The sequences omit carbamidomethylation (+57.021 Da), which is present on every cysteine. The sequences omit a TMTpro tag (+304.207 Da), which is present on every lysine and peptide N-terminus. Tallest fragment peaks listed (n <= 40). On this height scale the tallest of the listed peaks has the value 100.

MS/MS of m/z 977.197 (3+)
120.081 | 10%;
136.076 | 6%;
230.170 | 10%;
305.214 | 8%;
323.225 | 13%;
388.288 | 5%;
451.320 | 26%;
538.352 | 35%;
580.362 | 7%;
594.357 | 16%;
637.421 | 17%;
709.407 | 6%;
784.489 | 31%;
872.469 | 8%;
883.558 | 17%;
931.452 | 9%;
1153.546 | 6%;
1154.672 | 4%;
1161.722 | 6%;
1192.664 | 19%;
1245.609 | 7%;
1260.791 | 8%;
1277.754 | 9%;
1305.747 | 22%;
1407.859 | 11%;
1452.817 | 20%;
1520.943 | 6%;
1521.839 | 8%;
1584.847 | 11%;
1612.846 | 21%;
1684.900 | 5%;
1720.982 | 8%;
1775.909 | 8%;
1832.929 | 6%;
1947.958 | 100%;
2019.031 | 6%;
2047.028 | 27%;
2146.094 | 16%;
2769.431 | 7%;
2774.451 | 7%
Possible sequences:
1. TRPELYQLFCYGDVVFVSK [99%]
Mods: only the fixed ones | Theoretical neutral mass: 2928.5705 Da | Intensity explained: 73% | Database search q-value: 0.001 | From protein: Ketohexokinase (KHK, A0A9F2KWJ7) | Protein's organism: Python bivittatus | Observed mass: 2928.569 Da | Order taken from the database: T1-Q7
Explained peaks: y1 +K 451.32 | y2 +S 538.35 | y3 +V 637.42 | y4 +F 784.49 | y5 +V 883.56 | y8 +GDV 1154.67 | b7 1192.66 | b8 +L 1305.75 | b9 +F 1452.82 | b10 +C 1612.85 | b11 +Y 1775.91 | b12 +G 1832.93 | b13 +D 1947.96 | b14 +V 2047.03 | b15 +V 2146.09 | a8 1277.75 | a10 1584.85 | a14 2019.03 | immonium F 120.08 | immonium Y 136.08 | cleaved tag 305.21

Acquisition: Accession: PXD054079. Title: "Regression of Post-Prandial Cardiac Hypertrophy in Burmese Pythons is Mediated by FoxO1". The specimen is from Python bivittatus. Experimental condition: material: heart ventricle tissue; mixed: pooled feeding timepoints (TMT multiplex). Digestion: trypsin. Instrument | Q Exactive HF-X. Charge deconvolution was applied to those fragments whose charge was readable.